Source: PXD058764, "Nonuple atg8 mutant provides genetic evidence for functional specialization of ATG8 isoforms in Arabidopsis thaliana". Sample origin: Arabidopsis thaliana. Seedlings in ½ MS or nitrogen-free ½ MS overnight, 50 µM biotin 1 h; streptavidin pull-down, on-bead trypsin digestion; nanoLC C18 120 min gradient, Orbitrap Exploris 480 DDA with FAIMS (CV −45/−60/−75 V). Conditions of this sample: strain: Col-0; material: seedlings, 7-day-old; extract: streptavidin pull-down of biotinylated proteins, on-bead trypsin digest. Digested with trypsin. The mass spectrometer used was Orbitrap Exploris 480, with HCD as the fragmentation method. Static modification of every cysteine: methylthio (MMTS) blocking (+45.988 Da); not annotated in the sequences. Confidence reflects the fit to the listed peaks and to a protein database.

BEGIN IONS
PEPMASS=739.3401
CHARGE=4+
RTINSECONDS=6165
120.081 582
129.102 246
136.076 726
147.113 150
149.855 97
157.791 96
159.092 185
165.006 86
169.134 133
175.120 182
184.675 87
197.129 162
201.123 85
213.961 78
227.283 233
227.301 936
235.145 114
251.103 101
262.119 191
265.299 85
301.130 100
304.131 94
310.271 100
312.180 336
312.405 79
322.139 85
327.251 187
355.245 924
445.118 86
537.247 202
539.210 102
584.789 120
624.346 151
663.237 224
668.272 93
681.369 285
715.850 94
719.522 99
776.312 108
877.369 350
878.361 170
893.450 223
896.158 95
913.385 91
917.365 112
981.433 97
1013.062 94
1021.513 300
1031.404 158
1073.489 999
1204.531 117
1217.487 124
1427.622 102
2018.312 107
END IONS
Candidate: RVVPGN[Deamidated]GPDQFNFASYMPVTLSCDHR (confidence 0.95)
Theoretical neutral mass: 2953.3310 Da
From protein: Dihydrolipoyllysine-residue acetyltransferase component 3 of pyruvate dehydrogenase complex, mitochondrial (At1g54220, Q5M729)
Protein's organism: Arabidopsis thaliana
Measured neutral mass: 2953.331 Da
Residues the ladder does not order: R1-V3, P4-N6, P8-D9, N12-Y16, P18-V19, S22-D24
Identified fragments: b2-NH3++ = 120.08, imm(Y) = 136.08, internal VP-CO = 169.13, y1 = 175.12, internal VP = 197.13, internal VT = 201.12, internal SY = 251.10, internal FN = 262.12, internal ASY-H2O = 304.13, y2 = 312.18, internal ASY = 322.14, a3 = 327.25, b3 = 355.25, y9++ = 537.25, internal PGN[Deamidated]GPD = 539.21, b11++ = 584.79, b6 = 624.35, y5 = 663.24, b7 = 681.37, y6 = 776.31, y7 = 877.37, b9 = 893.45, b10 = 1021.51, y9 = 1073.49, y10 = 1204.53